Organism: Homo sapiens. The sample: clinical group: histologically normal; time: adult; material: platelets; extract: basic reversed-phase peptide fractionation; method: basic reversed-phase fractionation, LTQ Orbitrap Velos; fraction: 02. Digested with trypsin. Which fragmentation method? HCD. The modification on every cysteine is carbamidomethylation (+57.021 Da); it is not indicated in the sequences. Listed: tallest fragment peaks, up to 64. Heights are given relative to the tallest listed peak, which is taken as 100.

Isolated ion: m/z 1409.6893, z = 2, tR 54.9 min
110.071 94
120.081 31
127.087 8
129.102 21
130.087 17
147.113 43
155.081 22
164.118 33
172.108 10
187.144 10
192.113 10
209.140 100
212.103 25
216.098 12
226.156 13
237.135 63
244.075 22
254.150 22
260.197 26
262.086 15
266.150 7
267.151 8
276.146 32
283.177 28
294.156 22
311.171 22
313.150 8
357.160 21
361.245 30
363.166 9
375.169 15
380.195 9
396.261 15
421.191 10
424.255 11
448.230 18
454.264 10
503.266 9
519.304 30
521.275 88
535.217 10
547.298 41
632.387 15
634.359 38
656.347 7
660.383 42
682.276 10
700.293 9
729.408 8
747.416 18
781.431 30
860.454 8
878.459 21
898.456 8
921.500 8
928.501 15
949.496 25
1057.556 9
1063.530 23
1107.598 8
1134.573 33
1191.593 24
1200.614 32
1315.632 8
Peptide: HVGPGVLSMANAGPNTN(+0.98)GSQFFICTIK
Estimated confidence: highly likely
PTMs: deamidation on N17
Formula: C123H192N34O38S2
Theoretical neutral mass: 2817.3578 Da
Error: +2.2 ppm
Share of listed intensity explained: 85%
Bond coverage: 20 of 26
Protein: Peptidyl-prolyl cis-trans isomerase F, mitochondrial (PPIF, P30405)
Position in protein: 134-160
Precursor neutral mass: 2817.364 Da
Labelled peaks: 110.071 imm. H | 120.081 imm. F | 127.087 int GP-CO | 129.102 y1-H2O | 130.087 y1-NH3 | 147.113 y1 | 155.081 int GP | 209.140 a2 | 212.103 int PN | 216.098 int NT | 237.135 b2 | 244.075 int CT-H2O | 254.150 int VGP | 260.197 y2 | 262.086 int CT | 276.146 b3-H2O | 294.156 b3 | 311.171 int VGPG | 313.150 int PNT | 357.160 int ICT-H2O | 361.245 y3 | 363.166 int SQF | 375.169 int ICT | 421.191 int FIC | 448.230 b5 | 454.264 int PGVLS | 503.266 y4-H2O | 519.304 a6 | 521.275 y4 | 547.298 b6 | 632.387 a7 | 634.359 y5 | 660.383 b7 | 729.408 b8-H2O | 747.416 b8 | 781.431 y6 | 878.459 b9 | 921.500 a10 | 928.501 y7 | 949.496 b10 | 1063.530 b11 | 1134.573 b12 | 1191.593 b13 | 1200.614 y10 | 1315.632 y11